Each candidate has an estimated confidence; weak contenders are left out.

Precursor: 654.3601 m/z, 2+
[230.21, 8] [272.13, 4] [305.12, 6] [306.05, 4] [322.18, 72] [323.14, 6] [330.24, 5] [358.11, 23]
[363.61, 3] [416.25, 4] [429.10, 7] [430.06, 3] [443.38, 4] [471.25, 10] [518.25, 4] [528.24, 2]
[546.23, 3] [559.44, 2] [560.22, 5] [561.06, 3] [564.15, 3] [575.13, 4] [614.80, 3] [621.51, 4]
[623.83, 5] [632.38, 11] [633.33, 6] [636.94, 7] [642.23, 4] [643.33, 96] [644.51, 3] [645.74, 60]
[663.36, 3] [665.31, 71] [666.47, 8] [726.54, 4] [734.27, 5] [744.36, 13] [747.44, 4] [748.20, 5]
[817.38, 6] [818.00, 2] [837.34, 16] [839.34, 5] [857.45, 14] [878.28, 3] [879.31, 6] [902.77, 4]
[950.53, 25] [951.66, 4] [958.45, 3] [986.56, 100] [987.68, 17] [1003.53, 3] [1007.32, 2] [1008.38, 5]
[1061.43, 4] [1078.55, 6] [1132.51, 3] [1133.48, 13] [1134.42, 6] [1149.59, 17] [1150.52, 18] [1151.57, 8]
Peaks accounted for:
y2 +FR	322.18
y5 +TIE	665.31
y7 +GD	837.34
y8 +I	950.53
b1 +[TMT6plex]-Q	358.11
b2 +I	471.25
b3 +G	528.24
b4 +D	643.33
b5 +T	744.36
b6 +I	857.45
b7 +E	986.56
b8 +F	1133.48
y2-NH3	305.12
y4-H2O	546.23
a1	330.24
a2	443.38
precursor-H2O²⁺	645.74
b4 13C	644.51
y5 13C	666.47
y8 13C	951.66
b7 13C	987.68
b8 13C	1134.42
Hits:
1) [TMT6plex]-QIGDTIEFR - high
Formula: C55[13C]4H95N14[15N]O18
Intensity explained: 73%
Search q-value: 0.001
Precursor neutral mass: 1306.706 Da
Residues the ladder does not order: none

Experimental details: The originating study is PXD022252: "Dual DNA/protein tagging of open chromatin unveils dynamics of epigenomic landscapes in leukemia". Organism of origin: Homo sapiens. Protease: trypsin. The spectra come from LTQ Orbitrap, and fragmentation was by CID. Low-resolution MS/MS; allow 0.5 m/z on fragment masses.